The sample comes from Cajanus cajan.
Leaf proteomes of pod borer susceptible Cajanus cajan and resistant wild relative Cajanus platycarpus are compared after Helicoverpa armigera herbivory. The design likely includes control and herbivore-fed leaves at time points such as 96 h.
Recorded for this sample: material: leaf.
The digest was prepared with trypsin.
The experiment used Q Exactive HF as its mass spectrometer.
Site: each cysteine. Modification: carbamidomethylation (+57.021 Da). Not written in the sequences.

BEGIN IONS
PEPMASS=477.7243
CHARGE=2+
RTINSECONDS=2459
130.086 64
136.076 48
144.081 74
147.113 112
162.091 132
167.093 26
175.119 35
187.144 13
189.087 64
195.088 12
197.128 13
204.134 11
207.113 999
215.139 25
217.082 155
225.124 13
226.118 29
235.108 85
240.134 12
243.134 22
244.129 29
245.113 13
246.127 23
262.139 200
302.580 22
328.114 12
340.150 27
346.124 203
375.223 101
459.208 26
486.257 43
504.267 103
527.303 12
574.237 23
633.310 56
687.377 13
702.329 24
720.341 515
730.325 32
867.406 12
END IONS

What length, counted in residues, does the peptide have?
8 residues long.

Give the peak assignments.
130.086	y1-NH3
147.113	y1
189.087	int SE-CO
207.113	a2
215.139	int EL-CO
217.082	int SE
225.124	int EL-H2O
235.108	b2
243.134	int EL
244.129	y2-H2O
245.113	y2-NH3
262.139	y2
328.114	int SEE-H2O
346.124	int SEE
375.223	y3
459.208	int SEEL
486.257	y4-H2O
504.267	y4
633.310	y5
702.329	y6-H2O
720.341	y6
867.406	y7

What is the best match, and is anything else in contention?
1. SFSEELDK - 0.99

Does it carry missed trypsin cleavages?
It has none.

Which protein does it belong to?
Phosphoglycerate kinase (KK1_046180, A0A151QRU3), residues 307 to 314.

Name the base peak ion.
m/z: 207.113 | Ion: a2 | Description: the first 2 residues (SF), charge 1+, minus CO